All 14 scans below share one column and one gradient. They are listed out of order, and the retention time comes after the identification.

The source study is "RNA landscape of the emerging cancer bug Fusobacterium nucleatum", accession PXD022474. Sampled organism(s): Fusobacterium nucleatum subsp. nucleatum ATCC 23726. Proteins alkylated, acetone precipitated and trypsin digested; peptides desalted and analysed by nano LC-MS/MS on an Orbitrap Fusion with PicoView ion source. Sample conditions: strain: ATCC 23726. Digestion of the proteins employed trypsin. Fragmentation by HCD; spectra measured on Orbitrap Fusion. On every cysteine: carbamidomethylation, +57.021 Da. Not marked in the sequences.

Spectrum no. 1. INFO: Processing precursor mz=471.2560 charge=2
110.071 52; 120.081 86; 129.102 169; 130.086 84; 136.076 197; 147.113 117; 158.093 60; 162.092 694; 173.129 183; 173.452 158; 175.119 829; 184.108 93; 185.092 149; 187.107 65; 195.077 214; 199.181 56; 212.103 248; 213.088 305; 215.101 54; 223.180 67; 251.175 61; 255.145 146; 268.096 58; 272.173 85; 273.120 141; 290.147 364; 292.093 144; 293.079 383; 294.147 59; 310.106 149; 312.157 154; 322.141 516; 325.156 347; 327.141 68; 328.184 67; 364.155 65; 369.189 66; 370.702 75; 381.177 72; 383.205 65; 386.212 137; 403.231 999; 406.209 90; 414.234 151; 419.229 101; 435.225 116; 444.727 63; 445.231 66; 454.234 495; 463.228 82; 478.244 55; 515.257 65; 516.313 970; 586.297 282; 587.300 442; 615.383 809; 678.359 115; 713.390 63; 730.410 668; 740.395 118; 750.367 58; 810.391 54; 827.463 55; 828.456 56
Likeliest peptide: NPDVLIDR [near certain]
Assigned peaks:
403.23  y3
516.31  y4
175.12  y1
615.38  y5
730.41  y6
290.15  y2
213.09  internal PD
212.10  b2
195.08  b2-17
312.16  internal PDV
414.23  y7^2
310.11  b3-17
185.09  internal PD-28
273.12  y2-17
184.11  a2
328.18  internal DVL
187.11  internal DV-28
713.39  y6-17
158.09  y1-17
750.37  b7-17
827.46  y7
215.10  internal DV
Eluted at 24.8 min

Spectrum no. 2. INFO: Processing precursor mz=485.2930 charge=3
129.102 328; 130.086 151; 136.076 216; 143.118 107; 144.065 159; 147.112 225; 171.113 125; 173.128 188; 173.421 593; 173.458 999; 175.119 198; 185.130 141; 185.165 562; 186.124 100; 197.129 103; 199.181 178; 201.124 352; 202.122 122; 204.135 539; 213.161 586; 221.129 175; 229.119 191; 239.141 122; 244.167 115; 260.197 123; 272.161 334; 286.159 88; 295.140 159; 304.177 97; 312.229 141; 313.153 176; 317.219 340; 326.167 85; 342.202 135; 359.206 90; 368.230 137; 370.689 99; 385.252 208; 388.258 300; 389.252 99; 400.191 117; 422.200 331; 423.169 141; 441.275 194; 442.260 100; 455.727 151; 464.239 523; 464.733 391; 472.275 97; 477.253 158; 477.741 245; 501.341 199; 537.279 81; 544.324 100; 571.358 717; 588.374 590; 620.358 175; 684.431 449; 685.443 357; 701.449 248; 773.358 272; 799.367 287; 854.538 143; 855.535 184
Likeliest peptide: VLVEPSQLSLAIGK [near certain]
Assigned peaks:
588.37  y6
213.16  b2
185.17  a2
204.14  y2
684.43  y7-17
317.22  y3
272.16  internal SLA
129.10  y1-18
388.26  y4
147.11  y1
501.34  y5
441.28  b4
313.15  internal PSQ
295.14  internal PSQ-18
130.09  y1-17
312.23  b3
342.20  internal LVE
186.12  y2-18
Eluted at 32.1 min

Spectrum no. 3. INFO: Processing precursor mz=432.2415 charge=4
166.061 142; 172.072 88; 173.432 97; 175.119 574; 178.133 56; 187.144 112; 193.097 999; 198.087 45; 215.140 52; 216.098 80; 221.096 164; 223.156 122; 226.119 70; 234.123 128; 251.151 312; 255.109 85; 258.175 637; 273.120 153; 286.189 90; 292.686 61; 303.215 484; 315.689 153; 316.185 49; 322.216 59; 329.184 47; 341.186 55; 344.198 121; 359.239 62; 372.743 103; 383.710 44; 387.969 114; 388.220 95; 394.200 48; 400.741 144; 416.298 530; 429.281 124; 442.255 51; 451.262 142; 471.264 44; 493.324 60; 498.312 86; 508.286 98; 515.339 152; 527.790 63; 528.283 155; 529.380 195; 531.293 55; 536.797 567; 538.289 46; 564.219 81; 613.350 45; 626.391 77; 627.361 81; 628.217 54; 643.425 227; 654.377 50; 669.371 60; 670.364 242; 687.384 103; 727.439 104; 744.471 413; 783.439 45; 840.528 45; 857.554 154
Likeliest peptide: LHM[+15.9949]NNDKLTNLLKR [near certain]
Assigned peaks:
175.12  y1
416.30  y3
303.22  y2
744.47  y6
251.15  b2
643.43  y5
529.38  y4
857.55  y7
429.28  y7^2
223.16  a2
727.44  y6-17
372.74  y6^2
286.19  y2-17
626.39  y5-17
493.32  y8^2
322.22  y5^2
329.18  internal LTN
538.29  y13^3
840.53  y7-17
Eluted at 22.4 min

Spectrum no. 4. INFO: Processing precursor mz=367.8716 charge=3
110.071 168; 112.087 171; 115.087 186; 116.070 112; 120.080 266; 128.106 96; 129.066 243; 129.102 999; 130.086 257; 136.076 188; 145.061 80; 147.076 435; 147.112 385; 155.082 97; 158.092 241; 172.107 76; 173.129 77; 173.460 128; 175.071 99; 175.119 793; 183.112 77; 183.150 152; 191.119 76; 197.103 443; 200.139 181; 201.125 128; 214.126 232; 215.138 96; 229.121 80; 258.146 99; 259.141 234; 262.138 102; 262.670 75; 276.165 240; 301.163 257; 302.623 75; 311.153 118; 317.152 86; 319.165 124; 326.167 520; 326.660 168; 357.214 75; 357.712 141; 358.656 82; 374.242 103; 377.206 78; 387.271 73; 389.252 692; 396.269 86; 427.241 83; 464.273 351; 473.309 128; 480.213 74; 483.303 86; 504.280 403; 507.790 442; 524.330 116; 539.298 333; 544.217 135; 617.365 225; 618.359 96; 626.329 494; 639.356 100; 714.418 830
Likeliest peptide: SSGRPLDLTR [near certain]
Assigned peaks:
714.42  y6
175.12  y1
389.25  y3
507.79  y9^2
147.08  a2
504.28  y4
464.27  y8^2
301.16  internal SGR
158.09  y1-17
276.17  y2
259.14  y2-17
617.37  y5
112.09  R-17 immonium
357.71  y6^2
175.07  b2
Eluted at 21.1 min

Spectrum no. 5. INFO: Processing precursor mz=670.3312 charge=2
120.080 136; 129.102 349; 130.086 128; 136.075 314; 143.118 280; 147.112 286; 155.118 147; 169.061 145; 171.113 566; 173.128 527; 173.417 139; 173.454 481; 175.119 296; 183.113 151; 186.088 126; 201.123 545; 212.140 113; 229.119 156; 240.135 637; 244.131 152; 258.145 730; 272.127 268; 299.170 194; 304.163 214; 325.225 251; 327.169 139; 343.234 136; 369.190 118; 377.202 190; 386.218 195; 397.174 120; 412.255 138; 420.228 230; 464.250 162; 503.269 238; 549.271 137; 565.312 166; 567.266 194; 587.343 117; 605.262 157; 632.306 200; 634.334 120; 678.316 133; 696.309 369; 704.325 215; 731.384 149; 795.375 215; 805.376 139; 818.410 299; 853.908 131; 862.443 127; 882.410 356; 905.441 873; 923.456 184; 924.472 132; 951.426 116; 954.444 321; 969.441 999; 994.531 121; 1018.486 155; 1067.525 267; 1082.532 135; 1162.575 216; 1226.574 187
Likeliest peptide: IGSISSVEM[+15.9949]CIK [near certain]
Assigned peaks:
969.44  y8
905.44  y8-64
258.15  b3
240.14  b3-18
171.11  b2
696.31  y5
882.41  y7
129.10  y1-18
818.41  y7-64
147.11  y1
143.12  a2
503.27  y4-64
420.23  y3
1162.58  y11-64
795.38  y6
632.31  y5-64
567.27  y4
1226.57  y11
1082.53  y9
130.09  y1-17
951.43  y8-18
Eluted at 26.4 min

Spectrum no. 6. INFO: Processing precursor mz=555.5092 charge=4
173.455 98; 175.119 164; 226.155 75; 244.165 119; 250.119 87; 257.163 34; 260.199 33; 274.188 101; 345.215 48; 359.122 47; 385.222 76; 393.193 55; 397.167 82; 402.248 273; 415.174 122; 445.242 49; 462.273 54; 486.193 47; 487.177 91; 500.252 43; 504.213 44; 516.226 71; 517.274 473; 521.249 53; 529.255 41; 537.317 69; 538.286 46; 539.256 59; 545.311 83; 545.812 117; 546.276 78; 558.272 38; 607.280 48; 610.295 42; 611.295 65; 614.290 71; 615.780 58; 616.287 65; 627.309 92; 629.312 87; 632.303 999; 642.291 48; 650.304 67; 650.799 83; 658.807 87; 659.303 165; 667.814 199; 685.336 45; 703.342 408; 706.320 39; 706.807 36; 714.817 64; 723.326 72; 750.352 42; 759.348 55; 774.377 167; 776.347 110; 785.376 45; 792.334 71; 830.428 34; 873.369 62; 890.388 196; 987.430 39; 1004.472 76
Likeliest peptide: NYHTLM[+15.9949]NPKDSQAADDQVR [near certain]
Assigned peaks:
632.30  y5
517.27  y4
703.34  y6
402.25  y3
890.39  b7
774.38  y7
659.30  b11^2
175.12  y1
415.17  b3
776.35  b6
274.19  y2
627.31  internal PKDSQA
629.31  b5
250.12  a2
650.80  b11-18^2 isotope
397.17  b3-18
385.22  y3-17
226.16  internal PK
723.33  b12^2
614.29  y5-18
516.23  b4
650.30  b11-18^2
616.29  b10^2 isotope
611.30  b5-18
714.82  b12-17^2
873.37  b7-17
615.78  b10^2
607.28  b10-17^2
359.12  internal DDQ
685.34  y6-18
500.25  y4-17
987.43  b8
558.27  b9^2
257.16  y2-17
Eluted at 18.7 min

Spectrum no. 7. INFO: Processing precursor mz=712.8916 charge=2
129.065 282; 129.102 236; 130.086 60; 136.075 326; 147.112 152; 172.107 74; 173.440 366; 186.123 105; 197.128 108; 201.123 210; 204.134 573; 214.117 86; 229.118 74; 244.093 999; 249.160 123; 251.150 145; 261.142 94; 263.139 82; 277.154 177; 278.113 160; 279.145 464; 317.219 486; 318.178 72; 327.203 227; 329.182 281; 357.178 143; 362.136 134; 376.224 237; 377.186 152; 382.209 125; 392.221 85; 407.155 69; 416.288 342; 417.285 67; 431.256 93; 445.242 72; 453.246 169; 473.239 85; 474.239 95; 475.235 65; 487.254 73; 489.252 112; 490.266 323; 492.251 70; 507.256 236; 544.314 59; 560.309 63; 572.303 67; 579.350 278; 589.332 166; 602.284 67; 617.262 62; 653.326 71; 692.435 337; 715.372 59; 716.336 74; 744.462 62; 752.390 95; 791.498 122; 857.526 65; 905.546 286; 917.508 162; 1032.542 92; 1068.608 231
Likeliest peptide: GADLYNVLYVIGK [near certain]
Assigned peaks:
244.09  b3
204.13  y2
317.22  y3
416.29  y4
692.44  y6
136.08  Y immonium
490.27  internal LYNV
905.55  y8
129.07  b2
329.18  a4
579.35  y5
376.22  internal VLY
129.10  y1-18
1068.61  y9
327.20  internal NVL
201.12  internal DL-28
277.15  internal LY
278.11  internal YN
147.11  y1
357.18  b4
249.16  internal LY-28
791.50  y7
186.12  y2-18
214.12  internal NV
263.14  internal YV
229.12  internal DL
716.34  b7-17
617.26  b6-17
130.09  y1-17
Eluted at 36.4 min

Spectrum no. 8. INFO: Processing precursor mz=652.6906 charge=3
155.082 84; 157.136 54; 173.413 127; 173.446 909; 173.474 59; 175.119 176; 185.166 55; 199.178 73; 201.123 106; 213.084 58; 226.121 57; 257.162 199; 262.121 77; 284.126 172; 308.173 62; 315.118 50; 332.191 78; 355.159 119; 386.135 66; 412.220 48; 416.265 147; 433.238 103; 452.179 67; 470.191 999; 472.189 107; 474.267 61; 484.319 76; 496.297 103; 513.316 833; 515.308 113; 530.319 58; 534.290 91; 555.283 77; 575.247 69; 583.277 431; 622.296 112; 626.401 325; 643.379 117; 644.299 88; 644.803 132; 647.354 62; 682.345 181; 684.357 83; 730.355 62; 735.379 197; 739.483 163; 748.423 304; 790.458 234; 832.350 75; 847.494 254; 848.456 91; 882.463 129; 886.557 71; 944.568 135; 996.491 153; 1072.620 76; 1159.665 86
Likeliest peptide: GHIQDALFNIVTITTGQK [near certain]
Assigned peaks:
748.42  y7
847.49  y8
257.16  y2-18
735.38  b7
996.49  b9
882.46  b8
622.30  b6
433.24  y4
534.29  y5
332.19  y3
555.28  b10^2
308.17  b3
Eluted at 35.2 min

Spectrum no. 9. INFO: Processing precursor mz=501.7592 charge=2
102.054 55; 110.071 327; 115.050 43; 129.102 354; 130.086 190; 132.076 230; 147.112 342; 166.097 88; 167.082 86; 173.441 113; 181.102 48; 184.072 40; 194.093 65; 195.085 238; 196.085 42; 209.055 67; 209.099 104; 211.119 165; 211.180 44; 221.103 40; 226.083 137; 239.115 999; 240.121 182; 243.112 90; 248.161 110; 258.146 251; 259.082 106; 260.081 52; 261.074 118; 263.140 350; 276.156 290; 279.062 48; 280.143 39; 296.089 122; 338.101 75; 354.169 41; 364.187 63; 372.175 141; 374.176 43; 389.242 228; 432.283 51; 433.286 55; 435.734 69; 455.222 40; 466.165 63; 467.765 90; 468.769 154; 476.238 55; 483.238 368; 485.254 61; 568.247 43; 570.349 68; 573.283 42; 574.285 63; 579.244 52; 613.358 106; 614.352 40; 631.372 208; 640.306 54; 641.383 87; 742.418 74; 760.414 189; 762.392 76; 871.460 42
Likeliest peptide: NQEELIEK [near certain]
Assigned peaks:
129.10  y1-18
147.11  y1
276.16  y2
258.15  y2-18
389.24  y3
631.37  y5
130.09  y1-17
760.41  y6
226.08  b2-17
613.36  y5-18
243.11  b2
435.73  y7-18^2
102.05  E immonium
871.46  y7-17
614.35  y5-17
Eluted at 21.1 min

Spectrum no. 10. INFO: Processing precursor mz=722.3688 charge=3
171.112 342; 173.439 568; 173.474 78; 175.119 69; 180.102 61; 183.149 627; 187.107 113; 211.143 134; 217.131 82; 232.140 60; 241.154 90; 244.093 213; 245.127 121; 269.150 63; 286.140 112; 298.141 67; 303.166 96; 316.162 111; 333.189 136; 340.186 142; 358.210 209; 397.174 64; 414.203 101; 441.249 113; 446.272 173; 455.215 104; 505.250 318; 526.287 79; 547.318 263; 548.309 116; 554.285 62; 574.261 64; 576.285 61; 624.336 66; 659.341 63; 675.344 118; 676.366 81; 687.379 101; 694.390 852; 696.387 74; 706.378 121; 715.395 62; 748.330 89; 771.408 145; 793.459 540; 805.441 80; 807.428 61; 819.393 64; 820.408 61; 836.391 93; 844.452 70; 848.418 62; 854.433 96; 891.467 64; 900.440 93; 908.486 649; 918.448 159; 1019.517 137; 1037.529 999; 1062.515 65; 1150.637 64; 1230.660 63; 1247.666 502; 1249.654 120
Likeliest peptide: AVDQPFLM[+15.9949]PIEDVFTITGR [near certain]
Assigned peaks:
1037.53  y9
694.39  y6
908.49  y8
183.15  internal PI-28
793.46  y7
1247.67  y11
171.11  b2
505.25  internal PFLM[+15.9949]
547.32  y5
244.09  internal DQ
446.27  y4
918.45  b8
771.41  b7
340.19  internal PIE
1019.52  y9-18
333.19  y3
211.14  internal PI
245.13  internal PF
286.14  b3
316.16  y3-17
455.22  internal PIED
414.20  b4
175.12  y1
624.34  y11^2
891.47  y8-17
397.17  b4-17
554.29  internal PIEDV
232.14  y2
Eluted at 36.7 min

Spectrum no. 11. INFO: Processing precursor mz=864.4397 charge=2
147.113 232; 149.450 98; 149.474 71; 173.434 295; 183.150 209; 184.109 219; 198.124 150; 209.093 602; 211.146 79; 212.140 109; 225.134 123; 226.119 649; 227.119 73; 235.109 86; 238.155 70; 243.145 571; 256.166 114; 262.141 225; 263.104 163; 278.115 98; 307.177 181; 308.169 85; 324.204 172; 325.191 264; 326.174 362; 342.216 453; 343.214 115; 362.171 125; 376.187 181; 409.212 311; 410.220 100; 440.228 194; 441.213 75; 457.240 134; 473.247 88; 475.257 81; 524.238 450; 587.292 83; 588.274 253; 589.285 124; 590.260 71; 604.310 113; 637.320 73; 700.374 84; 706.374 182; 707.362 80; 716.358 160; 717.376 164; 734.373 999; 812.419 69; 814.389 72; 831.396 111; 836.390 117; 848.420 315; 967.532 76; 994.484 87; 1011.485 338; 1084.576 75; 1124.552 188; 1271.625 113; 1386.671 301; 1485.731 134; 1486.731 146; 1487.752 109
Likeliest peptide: NKVDFLYNPIDFDK [near certain]
Assigned peaks:
734.37  y6
226.12  b2-17
243.15  b2
342.22  b3
524.24  y4
326.17  internal PID
1011.49  y8
848.42  y7
409.21  y3
1386.67  y11
325.19  b3-17
147.11  y1
262.14  y2
183.15  internal PI-28
1124.55  y9
376.19  internal DFL
324.20  b3-18
263.10  internal DF
716.36  y6-18
1486.73  y12 isotope
1485.73  y12
457.24  b4
362.17  internal VDF
225.13  b2-18
604.31  b5
1271.63  y10
831.40  y7-17
278.12  internal YN
994.48  b8
235.11  internal DF-28
700.37  b6-17
587.29  b5-17
475.26  internal VDFL
211.15  internal PI
637.32  y5
Eluted at 31.6 min

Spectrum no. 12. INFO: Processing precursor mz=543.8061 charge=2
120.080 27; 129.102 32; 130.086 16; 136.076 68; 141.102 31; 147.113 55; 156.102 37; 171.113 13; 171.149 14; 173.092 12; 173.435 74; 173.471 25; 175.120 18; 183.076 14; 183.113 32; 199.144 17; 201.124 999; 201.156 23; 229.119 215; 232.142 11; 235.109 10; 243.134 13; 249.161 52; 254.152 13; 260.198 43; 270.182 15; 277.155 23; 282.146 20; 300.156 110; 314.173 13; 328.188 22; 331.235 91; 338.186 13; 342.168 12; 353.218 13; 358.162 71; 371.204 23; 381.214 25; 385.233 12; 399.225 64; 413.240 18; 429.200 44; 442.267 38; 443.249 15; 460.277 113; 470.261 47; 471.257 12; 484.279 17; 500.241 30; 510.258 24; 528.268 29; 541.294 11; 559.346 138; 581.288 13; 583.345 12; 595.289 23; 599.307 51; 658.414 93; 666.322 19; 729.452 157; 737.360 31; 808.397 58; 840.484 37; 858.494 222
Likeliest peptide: DIEAVVEALK [near certain]
Assigned peaks:
201.12  a2
858.49  y8
229.12  b2
729.45  y7
559.35  y5
460.28  y4
300.16  internal EAV
658.41  y6
331.24  y3
358.16  b3
399.23  internal EAVV
147.11  y1
429.20  b4
260.20  y2
442.27  y4-18
840.48  y8-18
129.10  y1-18
528.27  b5
510.26  b5-18
328.19  internal VVE
282.15  internal EAV-18
413.24  internal IEAV
199.14  internal VV
130.09  y1-17
443.25  y4-17
270.18  internal AVV
171.15  internal VV-28
171.11  internal AV
243.13  internal IE
314.17  internal IEA
Likely interfering peptide: LYAAAGAEYR [z=2] - y1 175.12, b2 277.16, y2 338.19, y5 595.29, y6 666.32, y7 737.36, y8 808.40
Eluted at 34.5 min

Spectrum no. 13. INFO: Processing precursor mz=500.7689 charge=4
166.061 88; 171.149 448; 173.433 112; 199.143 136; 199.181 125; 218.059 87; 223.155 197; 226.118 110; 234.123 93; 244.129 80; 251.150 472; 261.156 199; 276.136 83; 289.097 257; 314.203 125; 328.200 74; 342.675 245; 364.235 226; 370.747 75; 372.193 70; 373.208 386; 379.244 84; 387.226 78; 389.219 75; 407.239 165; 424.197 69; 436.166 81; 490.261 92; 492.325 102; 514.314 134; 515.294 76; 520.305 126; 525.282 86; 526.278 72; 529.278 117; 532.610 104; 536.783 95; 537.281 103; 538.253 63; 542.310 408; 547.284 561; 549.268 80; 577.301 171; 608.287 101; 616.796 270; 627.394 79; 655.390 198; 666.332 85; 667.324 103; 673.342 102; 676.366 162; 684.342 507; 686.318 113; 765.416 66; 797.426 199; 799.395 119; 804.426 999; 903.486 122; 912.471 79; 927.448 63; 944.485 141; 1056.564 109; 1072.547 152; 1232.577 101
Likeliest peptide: YKLHIICGAFLHGTQNK [near certain]
Assigned peaks:
547.28  y5
684.34  y6
251.15  internal LH
542.31  b4
616.80  y11^2
289.10  internal CGA
342.68  y6^2
364.24  internal LHI
261.16  y2
797.43  y7
655.39  b5
223.16  internal LH-28
1072.55  y10
944.49  y8
514.31  a4
529.28  y5-18
1056.56  b9
532.61  y14^3
667.32  y6-17
537.28  y10^2 isotope
492.33  internal KLHI
673.34  y12^2
608.29  y11-17^2
1232.58  y11
536.78  y10^2
490.26  y4
218.06  internal CG
525.28  b4-17
666.33  y6-18
379.24  internal KLH
276.14  internal GAF
436.17  internal CGAF
244.13  y2-17
627.39  a5
389.22  y3
328.20  b5^2
372.19  y3-17
424.20  internal HGTQ
Eluted at 25.6 min

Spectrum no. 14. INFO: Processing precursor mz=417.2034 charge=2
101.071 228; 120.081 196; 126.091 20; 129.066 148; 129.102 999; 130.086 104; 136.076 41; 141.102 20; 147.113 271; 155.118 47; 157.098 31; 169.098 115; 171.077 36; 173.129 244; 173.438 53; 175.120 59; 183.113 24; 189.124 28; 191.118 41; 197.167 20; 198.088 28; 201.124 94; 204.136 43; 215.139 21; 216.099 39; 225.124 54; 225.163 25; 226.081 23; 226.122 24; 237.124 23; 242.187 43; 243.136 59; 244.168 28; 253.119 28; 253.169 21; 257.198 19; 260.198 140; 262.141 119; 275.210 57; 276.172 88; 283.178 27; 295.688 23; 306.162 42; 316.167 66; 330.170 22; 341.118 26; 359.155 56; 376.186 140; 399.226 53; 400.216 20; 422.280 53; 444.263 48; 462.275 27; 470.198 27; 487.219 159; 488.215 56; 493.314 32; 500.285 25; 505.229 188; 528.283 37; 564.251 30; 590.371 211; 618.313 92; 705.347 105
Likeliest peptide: GASLENDK [near certain]
Assigned peaks:
129.10  y1-18
147.11  y1
101.07  a2
505.23  y4
487.22  y4-18
129.07  b2
376.19  y3
262.14  y2
705.35  y6
130.09  y1-17
618.31  y5
359.16  y3-17
216.10  b3
198.09  b3-18
253.12  y4^2
330.17  internal SLE
Eluted at 15.8 min